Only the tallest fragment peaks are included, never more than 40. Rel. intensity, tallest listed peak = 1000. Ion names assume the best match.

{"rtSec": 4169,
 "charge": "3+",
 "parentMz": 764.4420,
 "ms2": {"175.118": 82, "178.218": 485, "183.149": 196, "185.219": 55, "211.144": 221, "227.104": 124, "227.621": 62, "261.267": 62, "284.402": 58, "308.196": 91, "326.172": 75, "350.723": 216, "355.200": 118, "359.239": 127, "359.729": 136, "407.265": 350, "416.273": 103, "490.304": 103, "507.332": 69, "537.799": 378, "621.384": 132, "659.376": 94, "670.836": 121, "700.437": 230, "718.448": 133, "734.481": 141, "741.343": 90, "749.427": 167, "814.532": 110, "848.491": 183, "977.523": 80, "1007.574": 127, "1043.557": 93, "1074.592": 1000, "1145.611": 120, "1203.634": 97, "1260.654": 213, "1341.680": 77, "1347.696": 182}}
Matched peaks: y1+ 175.118, y3+ 359.239, y6+ 749.427, y7+ 848.491, y9+ 1074.592, y9++ 537.799, y10+ 1203.634, y11+ 1260.654, y12+ 1347.696, b2+ 211.144, b3+ 308.196, b7+ 718.448, b7-H2O+ 700.437, a2+ 183.149, internal EP 227.104, internal PEV 326.172, internal PPLV 407.265
ID: [Delta:H(2)C(2)]-LAPPLVTLLSGEPEVQYVALR
Confidence: highly likely
Modified residues: an acetaldehyde adduct on the N-terminus
Precursor mass error: +4.6 ppm
Intensity explained: 59%
Bond coverage: 11 of 20
Source protein: AP-2 complex subunit beta (AP2B1, P63010)
Species: Homo sapiens
Stretches of unproven order: L1-A2, P4-T7, P13-E14, Q16-V18, A19-L20

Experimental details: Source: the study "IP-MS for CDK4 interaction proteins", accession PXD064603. The sample is from Homo sapiens. Recorded for this sample: strain: HEK-293T; material: cells; genotype: Flag-CDK4 overexpression; treatment: anti-Flag immunoprecipitation; time: 48 h after transfection; extract: Flag M2-agarose pull-down, SDS-PAGE. The proteins had been digested by trypsin. Measured on Orbitrap Fusion Lumos (HCD).